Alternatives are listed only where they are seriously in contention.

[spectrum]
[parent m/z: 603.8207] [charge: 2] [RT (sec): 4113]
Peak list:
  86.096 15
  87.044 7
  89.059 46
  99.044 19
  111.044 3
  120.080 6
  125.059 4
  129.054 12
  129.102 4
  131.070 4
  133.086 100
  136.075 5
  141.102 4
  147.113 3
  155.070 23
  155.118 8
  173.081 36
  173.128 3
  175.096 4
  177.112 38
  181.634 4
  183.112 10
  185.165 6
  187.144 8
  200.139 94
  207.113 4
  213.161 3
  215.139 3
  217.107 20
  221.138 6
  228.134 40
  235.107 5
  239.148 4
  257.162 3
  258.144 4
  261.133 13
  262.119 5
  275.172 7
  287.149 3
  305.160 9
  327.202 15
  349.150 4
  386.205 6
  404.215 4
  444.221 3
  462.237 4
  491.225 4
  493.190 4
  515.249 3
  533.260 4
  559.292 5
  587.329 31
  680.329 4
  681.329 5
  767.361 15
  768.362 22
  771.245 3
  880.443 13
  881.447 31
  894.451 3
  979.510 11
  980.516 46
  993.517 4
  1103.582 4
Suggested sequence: NIVISFEEQK (prob. 99%)
PTMs: none
Formula: C54H87N13O18
Mass error: -2.0 ppm
Share of listed intensity explained: 30%
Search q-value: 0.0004
From protein: Small ribosomal subunit protein uS15c (rps15, P56805)
Taxon: Arabidopsis thaliana
Stretches of unproven order: N1-I2
Fragment annotation: [(200.14, "a2"), (228.13, "b2"), (86.10, "L/I immonium"), (767.36, "y6"), (327.20, "b3"), (880.44, "y7"), (979.51, "y8"), (275.17, "y2"), (120.08, "F immonium"), (386.21, "y3-H2O"), (533.26, "y4"), (129.10, "y1-H2O"), (404.22, "y3"), (493.19, "int(SFEE)"), (258.14, "y2-NH3"), (680.33, "y5"), (147.11, "y1"), (257.16, "y2-H2O"), (515.25, "y4-H2O")]

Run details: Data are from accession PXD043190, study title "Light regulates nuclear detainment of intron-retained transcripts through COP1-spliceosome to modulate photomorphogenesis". Taxon: Arabidopsis thaliana. Digest: trypsin. Measured on Orbitrap Fusion (HCD).